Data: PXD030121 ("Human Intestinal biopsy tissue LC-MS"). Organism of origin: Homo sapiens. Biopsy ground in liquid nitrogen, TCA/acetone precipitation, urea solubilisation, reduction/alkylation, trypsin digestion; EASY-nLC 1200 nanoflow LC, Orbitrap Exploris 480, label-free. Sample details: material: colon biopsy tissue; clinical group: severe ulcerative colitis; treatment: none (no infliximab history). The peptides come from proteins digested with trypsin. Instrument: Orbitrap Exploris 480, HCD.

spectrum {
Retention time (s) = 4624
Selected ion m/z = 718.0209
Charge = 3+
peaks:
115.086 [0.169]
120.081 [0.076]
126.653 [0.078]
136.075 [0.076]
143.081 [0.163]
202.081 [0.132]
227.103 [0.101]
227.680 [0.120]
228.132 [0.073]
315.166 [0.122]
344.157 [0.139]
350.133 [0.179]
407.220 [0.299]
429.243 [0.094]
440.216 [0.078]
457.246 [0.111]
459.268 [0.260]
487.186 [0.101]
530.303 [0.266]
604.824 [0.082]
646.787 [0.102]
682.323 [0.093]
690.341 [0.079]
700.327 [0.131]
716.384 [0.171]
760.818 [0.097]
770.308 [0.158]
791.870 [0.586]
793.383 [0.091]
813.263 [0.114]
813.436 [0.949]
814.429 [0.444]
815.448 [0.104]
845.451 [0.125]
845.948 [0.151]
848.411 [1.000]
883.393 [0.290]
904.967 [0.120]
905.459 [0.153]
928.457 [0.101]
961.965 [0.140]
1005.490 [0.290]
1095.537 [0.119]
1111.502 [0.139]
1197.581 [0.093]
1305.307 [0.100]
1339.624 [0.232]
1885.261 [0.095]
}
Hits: no confident match